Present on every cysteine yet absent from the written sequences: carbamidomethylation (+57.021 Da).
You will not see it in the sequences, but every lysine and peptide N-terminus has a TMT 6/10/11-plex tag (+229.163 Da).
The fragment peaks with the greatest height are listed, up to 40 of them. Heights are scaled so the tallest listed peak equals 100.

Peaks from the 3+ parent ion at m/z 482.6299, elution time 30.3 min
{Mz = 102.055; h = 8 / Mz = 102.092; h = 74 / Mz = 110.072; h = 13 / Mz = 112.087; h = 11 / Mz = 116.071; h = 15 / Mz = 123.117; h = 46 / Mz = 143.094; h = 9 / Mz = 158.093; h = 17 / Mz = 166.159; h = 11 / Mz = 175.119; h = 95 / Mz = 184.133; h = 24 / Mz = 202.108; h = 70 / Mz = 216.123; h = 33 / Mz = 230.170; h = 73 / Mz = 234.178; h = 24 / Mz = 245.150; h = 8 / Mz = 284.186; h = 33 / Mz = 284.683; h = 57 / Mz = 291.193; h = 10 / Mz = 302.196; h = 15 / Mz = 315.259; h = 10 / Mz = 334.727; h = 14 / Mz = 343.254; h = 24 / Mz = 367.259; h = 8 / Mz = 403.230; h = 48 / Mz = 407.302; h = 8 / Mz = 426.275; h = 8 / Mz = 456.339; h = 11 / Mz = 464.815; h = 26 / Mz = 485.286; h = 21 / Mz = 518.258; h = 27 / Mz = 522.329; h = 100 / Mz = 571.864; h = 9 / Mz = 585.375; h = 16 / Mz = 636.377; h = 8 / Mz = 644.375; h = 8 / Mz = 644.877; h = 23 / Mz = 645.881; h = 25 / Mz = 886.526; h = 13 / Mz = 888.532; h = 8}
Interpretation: LIKDDVER
Conf.: almost certain
Other contenders: none close
Intensity explained: 44%
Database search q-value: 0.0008
Protein match: Pyridoxal-dependent decarboxylase domain-containing protein 1 (Pdxdc1, Q99K01)
Residues: 224-231
Observed mass: 1444.868 Da
Order not fixed by the main ion series: none
Identified fragments: 102.06 -> Imm-E | 112.09 -> Imm-R-NH3 | 158.09 -> y1-NH3 | 175.12 -> y1 | 230.17 -> whole tag | 315.26 -> a1 | 343.25 -> b1 | 403.23 -> y3 | 407.30 -> b3²⁺ | 456.34 -> b2 | 464.82 -> b4²⁺ | 518.26 -> y4 | 522.33 -> b5²⁺ | 571.86 -> b6²⁺

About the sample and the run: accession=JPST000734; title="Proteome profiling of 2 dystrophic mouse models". Sample origin: Mus musculus. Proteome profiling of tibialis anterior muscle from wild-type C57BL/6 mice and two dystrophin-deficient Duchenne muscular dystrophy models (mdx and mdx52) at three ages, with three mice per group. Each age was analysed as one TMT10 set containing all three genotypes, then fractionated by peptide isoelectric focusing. Experimental condition: strain: C57BL/6 background; material: tibialis anterior muscle; health: mixed: healthy and Duchenne muscular dystrophy models; time: 16 weeks of age; multiplexed genotypes: wild type, mdx, mdx52 (3 mice each); fraction: IEF fraction 59. Peptides were produced with trypsin as the protease. The instrument was Q Exactive, and the fragmentation method was HCD.